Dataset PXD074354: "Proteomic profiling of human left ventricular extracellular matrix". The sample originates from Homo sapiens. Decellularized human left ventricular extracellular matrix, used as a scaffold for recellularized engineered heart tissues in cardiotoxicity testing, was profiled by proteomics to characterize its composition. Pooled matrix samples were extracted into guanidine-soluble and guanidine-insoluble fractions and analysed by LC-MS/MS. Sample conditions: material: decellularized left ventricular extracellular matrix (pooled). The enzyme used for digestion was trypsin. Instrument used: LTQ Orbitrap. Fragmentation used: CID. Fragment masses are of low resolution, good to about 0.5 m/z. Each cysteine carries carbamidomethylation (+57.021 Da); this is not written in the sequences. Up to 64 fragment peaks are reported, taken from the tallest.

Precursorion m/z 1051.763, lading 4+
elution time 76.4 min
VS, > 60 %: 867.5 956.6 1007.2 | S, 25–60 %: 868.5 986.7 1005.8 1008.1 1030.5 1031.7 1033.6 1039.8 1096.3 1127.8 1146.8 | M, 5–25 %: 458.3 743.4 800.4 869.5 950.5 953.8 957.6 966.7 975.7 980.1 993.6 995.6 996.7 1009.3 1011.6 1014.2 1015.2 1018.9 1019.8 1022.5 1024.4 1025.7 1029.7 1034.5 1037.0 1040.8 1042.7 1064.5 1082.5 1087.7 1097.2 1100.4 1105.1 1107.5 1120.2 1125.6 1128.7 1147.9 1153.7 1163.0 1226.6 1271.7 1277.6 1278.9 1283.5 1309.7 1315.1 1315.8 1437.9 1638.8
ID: YTLSYTAGPQGSPLSDPDVQ[+0.9840]ITGN[+0.9840]NIM[+15.9949]LVASQPALQGPER
Match confidence: unlikely
Other contenders: YTLSYTAGPQGSPLSDPDVQ[+0.9840]ITGNN[+0.9840]IM[+15.9949]LVASQPALQGPER - unlikely; YTLSYTAGPQGSPLSDPDVQITGN[+0.9840]N[+0.9840]IM[+15.9949]LVASQPALQGPER - unlikely; YTLSYTAGPQGSPLSDPDVQITGN[+0.9840]NIM[+15.9949]LVASQPALQGPER isolated at M+1 - unlikely
Precursor neutral mass: 4203.023 Da
Matched peaks, taking the likeliest candidate:
- 458.3: y4
- 867.5: y8
- 995.6: y9 +Q
- 1153.7: y11 +AS
- 956.6: y18^2
- 1007.2: y19^2 +T
- 800.4: b7
- 1226.6: b12
- 1638.8: b16
- 1039.8: b20^2
- 1096.3: b21^2 +I
- 1087.7: b21-H2O^2
- 1064.5: b10-H2O or y10-H2O
- 1082.5: y10 or b10
- 868.5: y8 isotope